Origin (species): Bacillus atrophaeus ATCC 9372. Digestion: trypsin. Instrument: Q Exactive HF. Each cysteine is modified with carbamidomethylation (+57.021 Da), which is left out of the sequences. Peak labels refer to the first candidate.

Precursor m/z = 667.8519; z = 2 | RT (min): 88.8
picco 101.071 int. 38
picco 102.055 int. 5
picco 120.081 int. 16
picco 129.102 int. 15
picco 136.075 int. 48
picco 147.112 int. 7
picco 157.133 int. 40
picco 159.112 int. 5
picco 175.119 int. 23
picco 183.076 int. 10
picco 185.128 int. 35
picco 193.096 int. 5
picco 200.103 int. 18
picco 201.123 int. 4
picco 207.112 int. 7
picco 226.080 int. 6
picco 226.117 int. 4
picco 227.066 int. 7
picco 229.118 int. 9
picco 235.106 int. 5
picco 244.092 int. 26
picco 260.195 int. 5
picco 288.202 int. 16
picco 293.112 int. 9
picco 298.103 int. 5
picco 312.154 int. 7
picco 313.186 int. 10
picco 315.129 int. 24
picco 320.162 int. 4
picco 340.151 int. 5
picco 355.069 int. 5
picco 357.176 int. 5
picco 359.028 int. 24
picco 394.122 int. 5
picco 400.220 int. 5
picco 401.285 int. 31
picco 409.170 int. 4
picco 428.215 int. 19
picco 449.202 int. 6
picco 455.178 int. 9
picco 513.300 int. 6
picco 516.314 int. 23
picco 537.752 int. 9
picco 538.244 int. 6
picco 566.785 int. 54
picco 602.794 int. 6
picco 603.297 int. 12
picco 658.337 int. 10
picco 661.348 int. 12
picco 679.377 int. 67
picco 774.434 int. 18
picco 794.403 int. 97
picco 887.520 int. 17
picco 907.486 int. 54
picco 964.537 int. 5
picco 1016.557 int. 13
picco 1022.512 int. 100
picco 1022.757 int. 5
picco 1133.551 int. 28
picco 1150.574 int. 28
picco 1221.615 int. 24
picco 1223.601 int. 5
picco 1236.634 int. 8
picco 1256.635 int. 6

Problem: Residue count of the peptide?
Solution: A total of 11 residues.

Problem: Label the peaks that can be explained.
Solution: 101.071 is immonium Q; 136.075 is immonium Y; 157.133 is a2; 175.119 is y1; 185.128 is b2; 200.103 is int AQ; 201.123 is int DI-CO; 229.118 is int DI; 244.092 is int QD; 288.202 is y2; 313.186 is b3; 315.129 is int AQD; 357.176 is int QDI; 394.122 is int DYD; 400.220 is a4; 401.285 is y3; 428.215 is b4; 516.314 is y4; 566.785 is y9-H2O 2+; 602.794 is y10-NH3 2+; 679.377 is y5; 794.403 is y6; 907.486 is y7; 1022.512 is y8; 1133.551 is y9-NH3; 1150.574 is y9; 1221.615 is y10

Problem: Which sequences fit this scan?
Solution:
#1 IAQDIDYDIIR	very high

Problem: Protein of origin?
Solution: L,D-carboxypeptidase (BATR1942_04170, A0ABM5LV58), residues 90 to 100.

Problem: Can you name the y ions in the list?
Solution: y1, y2, y3, y4, y5, y6, y7, y8, y9 and y10.